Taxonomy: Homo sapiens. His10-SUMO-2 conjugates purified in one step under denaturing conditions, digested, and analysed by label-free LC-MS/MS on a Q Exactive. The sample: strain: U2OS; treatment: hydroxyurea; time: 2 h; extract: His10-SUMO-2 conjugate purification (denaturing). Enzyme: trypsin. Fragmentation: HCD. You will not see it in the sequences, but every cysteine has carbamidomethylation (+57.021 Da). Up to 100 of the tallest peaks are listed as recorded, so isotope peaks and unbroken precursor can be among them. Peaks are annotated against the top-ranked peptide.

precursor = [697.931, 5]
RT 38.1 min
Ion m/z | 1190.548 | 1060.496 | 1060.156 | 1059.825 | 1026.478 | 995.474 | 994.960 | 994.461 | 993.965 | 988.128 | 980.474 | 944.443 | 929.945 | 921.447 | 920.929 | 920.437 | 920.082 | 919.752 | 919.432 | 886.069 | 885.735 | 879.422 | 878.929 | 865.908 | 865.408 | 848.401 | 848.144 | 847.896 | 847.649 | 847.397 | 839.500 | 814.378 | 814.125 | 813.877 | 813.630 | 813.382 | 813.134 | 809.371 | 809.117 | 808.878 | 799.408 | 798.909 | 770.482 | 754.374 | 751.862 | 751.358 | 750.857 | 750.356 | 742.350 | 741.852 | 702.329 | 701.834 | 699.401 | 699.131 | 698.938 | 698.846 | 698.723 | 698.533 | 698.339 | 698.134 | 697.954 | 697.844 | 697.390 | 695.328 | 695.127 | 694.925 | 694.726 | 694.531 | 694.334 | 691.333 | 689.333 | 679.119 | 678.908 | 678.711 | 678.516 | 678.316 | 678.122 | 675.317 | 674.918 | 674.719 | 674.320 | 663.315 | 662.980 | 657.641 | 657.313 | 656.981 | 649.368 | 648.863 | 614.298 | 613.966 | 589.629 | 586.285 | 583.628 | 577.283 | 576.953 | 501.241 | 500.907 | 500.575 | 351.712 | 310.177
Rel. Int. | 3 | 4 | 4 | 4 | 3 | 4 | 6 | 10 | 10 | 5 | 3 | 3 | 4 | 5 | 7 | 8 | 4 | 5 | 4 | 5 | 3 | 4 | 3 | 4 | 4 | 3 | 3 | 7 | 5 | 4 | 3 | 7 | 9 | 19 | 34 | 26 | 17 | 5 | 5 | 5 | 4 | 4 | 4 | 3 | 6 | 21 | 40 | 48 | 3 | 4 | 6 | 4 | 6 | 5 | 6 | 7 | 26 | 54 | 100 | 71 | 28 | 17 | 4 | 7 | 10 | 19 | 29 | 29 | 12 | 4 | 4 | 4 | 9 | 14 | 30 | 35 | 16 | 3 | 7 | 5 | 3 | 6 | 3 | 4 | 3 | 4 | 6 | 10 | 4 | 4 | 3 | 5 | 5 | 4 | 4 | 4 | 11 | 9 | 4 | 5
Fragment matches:
y2 310.177
y14^3 500.575
y14^3 M+1 500.907
y14^3 M+2 501.241
b14^3 586.285
b16^3 662.980
b16^3 M+1 663.315
y29^5 678.122
y29^5 M+1 678.316
y29^5 M+2 678.516
y29^5 M+3 678.711
precursor-H2O^5 694.334
precursor-NH3^5 694.531
precursor-NH3^5 M+1 694.726
precursor-NH3^5 M+2 694.925
precursor-NH3^5 M+3 695.127
b17^3 695.328
y13^2 701.834
y13^2 M+1 702.329
y14-NH3^2 741.852
y14-NH3^2 M+1 742.350
y14^2 750.356
y14^2 M+1 750.857
y14^2 M+2 751.358
y14^2 M+3 751.862
y7 754.374
b13^2 798.909
b13^2 M+1 799.408
y16^2 865.408
y16^2 M+1 865.908
b14^2 878.929
y23^3 885.735
y23^3 M+1 886.069
y24^3 919.432
b15-H2O^2 920.437
b16^2 993.965
b16^2 M+1 994.461
b16^2 M+2 994.960
Peptide matches:
1) VHVRTHTGERPYYCTEPGCGRAFASATNYK: strong
Modified residues: only the fixed ones
Calculated monoisotopic mass: 3484.6153 Da
Bonds covered: 9 of 29
Taxon: Homo sapiens
Residues whose order the peaks leave open: H2-H6, G8-Y13, T15-E16, G18-F23, A24-N28, Y29-K30